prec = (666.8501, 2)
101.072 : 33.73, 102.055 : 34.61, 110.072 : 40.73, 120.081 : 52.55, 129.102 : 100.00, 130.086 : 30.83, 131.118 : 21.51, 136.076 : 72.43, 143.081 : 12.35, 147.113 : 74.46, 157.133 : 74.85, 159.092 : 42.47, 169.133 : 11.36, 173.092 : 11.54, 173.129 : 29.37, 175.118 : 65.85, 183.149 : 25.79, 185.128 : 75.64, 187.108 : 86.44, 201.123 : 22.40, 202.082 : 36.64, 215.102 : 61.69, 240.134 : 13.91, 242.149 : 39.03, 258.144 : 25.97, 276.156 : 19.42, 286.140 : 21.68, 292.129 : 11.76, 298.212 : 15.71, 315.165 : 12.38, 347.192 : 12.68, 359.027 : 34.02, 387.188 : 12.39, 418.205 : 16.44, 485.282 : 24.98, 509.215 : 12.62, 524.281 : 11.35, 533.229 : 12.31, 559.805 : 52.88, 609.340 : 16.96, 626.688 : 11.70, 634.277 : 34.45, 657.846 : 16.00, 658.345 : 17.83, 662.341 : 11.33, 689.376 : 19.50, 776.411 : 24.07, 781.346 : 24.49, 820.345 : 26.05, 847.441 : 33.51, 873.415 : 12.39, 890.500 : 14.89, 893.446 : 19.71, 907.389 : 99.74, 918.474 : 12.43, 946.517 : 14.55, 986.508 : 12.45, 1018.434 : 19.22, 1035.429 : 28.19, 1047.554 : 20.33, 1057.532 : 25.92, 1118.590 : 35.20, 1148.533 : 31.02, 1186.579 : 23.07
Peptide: DVATVCRQLAEK
Assignment confidence: 99%
Modified residues: none
Calculated mass: 1331.6867 Da
Share of listed intensity explained: 41%
Backbone bonds with an ion: 9 of 11
From protein: Methionine adenosyltransferase 2 subunit beta (MAT2B, Q9NZL9)
Location: 226-237
Neutral mass: 1331.686 Da
Peak identities: 101.072 immonium Q, 102.055 immonium E, 129.102 y1-H2O, 130.086 y1-NH3, 147.113 y1, 187.108 a2, 215.102 b2, 258.144 a3, 276.156 y2, 286.140 b3, 347.192 y3, 387.188 b4, 524.281 y9++, 559.805 y10++, 609.340 y11++, 657.846 parent-H2O++, 658.345 parent-NH3++, 847.441 y7, 873.415 b8, 946.517 y8, 986.508 b9, 1047.554 y9, 1057.532 b10, 1118.590 y10, 1186.579 b11
Probable second peptide in the scan: AILQSWTDNER, 2+, precursor 666.83. Ions: 175.118 y1, 185.128 b2, 298.212 b3, 418.205 y3, 533.229 y4, 634.277 y5, 907.389 y7, 1148.533 y9

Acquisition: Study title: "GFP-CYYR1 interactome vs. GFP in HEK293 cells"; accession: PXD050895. Species of origin: Homo sapiens. Recorded for this sample: strain: HEK293; material: cell lysate; extract: GFP-Trap affinity pull-down. Cleavage enzyme: trypsin. Acquisition: HCD on Q Exactive HF-X.